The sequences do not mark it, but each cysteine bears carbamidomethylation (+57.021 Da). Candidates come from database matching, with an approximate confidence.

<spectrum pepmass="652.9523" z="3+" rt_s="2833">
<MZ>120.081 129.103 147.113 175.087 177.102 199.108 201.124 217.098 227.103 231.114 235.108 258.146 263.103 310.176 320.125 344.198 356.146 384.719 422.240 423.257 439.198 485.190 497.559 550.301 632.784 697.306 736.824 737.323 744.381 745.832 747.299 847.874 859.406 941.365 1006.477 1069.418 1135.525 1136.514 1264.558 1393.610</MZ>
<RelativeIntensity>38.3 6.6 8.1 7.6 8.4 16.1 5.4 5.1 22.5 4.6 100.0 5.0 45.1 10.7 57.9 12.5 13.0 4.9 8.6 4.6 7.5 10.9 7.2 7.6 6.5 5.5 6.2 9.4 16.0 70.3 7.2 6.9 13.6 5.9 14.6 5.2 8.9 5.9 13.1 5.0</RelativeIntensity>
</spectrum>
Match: DFGFPEEEFDGHQFQK, almost certain
Mods: none
Elemental formula: C90H117N21O29
Calculated monoisotopic mass: 1955.8326 Da
Error: +1.3 ppm
Share of listed intensity explained: 83%
Bonds covered: 12 of 15
Neutral mass: 1955.835 Da
Order not fixed by the main ion series: D1-F2, G11-H12, F14-Q15
Marked peaks: y(1) at 147.113 | y(3) at 422.240 | y(4) at 550.301 | y(6) at 744.381 | y(7) at 859.406 | y(8) at 1006.477 | y(9) at 1135.525 | y(10) at 1264.558 | y(10) 2+ at 632.784 | y(11) at 1393.610 | y(11) 2+ at 697.306 | y(12) 2+ at 745.832 | y(14) 2+ at 847.874 | b(2) at 263.103 | b(3) at 320.125 | y(1)-H2O at 129.103 | y(2)-NH3 at 258.146 | y(12)-H2O 2+ at 736.824 | y(12)-NH3 2+ at 737.323 | a(2) at 235.108 | internal-PE-CO at 199.108 | internal-PE at 227.103 | internal-PEE at 356.146 | internal-PEEE at 485.190 | immonium F at 120.081

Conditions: Sample from Homo sapiens. The fragments were produced by HCD.